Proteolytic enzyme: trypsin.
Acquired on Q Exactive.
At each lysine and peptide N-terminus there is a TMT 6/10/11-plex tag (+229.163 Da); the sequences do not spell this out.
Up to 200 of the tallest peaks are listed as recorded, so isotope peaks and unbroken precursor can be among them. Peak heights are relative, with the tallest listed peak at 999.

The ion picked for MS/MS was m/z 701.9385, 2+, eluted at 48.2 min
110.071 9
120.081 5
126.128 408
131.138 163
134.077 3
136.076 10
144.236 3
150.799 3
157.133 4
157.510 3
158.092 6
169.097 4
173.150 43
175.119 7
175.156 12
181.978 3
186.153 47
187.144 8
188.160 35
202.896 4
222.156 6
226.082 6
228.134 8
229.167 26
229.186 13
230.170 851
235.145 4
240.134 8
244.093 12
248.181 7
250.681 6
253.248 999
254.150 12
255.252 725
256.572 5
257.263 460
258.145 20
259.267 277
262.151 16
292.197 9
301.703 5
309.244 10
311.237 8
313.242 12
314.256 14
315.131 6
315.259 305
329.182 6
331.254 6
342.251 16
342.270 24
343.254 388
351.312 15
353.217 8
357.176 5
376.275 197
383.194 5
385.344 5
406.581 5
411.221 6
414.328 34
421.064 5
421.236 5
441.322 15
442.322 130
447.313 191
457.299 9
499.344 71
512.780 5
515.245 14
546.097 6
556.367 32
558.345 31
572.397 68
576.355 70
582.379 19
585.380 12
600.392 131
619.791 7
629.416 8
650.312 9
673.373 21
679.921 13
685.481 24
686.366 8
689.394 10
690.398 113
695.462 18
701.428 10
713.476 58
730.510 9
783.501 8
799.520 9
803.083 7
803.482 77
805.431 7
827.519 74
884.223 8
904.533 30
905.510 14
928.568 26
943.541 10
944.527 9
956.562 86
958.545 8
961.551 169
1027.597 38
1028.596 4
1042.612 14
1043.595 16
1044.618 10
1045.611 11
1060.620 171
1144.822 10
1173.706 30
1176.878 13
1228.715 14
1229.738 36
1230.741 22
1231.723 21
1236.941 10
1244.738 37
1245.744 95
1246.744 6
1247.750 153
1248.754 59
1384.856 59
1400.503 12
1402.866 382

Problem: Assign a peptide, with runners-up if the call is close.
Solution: IVGTLNEAK
Conf.: 99%

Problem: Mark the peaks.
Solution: {"126.128": "tag reporter", "131.138": "tag reporter", "230.170": "intact tag", "240.134": "int. VGT-H2O", "258.145": "int. VGT", "315.131": "int. NEA", "315.259": "a1", "329.182": "int. TLN", "343.254": "b1", "357.176": "int. LNE", "376.275": "y1", "414.328": "a2", "442.322": "b2", "447.313": "y2", "499.344": "b3", "558.345": "y3-H2O", "572.397": "a4", "576.355": "y3", "582.379": "b4-H2O", "600.392": "b4", "673.373": "y4-NH3", "685.481": "a5", "690.398": "y4", "695.462": "b5-H2O", "713.476": "b5", "799.520": "a6", "803.482": "y5", "827.519": "b6", "904.533": "y6", "928.568": "a7", "943.541": "y7-H2O", "944.527": "y7-NH3", "956.562": "b7", "961.551": "y7", "1027.597": "b8", "1028.596": "b8 13C", "1042.612": "y8-H2O", "1043.595": "y8-NH3", "1060.620": "y8", "1402.866": "precursor"}

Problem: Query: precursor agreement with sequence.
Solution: Calc. m/z 701.9371, error +1.9 ppm.